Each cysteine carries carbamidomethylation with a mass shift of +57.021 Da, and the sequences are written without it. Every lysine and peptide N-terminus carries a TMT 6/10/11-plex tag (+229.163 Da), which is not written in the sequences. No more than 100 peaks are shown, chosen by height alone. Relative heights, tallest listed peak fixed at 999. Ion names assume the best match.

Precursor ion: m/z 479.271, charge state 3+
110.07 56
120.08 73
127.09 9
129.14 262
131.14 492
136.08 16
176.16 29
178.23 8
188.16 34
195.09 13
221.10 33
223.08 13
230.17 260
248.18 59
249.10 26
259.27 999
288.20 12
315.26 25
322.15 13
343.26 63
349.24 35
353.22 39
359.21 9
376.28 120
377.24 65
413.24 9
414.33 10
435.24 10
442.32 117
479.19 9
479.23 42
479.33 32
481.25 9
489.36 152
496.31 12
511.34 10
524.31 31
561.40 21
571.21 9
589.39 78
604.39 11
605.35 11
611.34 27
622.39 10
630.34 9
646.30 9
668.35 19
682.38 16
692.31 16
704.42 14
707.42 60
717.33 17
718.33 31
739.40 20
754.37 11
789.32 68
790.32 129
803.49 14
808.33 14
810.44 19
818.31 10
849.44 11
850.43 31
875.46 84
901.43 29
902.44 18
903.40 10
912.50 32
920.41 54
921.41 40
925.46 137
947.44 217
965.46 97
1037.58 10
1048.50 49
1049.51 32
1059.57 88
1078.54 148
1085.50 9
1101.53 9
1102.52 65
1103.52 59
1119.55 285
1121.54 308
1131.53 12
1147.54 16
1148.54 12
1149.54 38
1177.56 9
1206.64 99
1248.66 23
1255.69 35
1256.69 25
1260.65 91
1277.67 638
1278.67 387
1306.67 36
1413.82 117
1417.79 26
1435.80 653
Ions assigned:
376.28  y1 +K
489.36  y2 +I
413.24  y6++
912.50  y7 +S
1059.57  y8 +F
377.24  b1 +F
524.31  b2 +F
611.34  b3 +S
682.38  b4 +A
739.40  b5 +G
810.44  b6 +A
947.44  b7 +D[Cation:Na]
349.24  a1
496.31  a2
1435.80  precursor
120.08  imm. F
230.17  intact tag
129.14  tag reporter
131.14  tag reporter
Possible identities: {"FFSAGADIK with a sodium ion in place of a proton (+21.982 Da); the site is not settled": "about even, 40%", "something unlisted": "about even, 60%"}

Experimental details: Source organism: Bacillus subtilis PY79. Sample conditions: strain: PY79; material: mature spores; extract: high pH reversed-phase peptide fraction; fraction: 6. The protein sample was treated with trypsin for digestion. The instrument used was Orbitrap Fusion.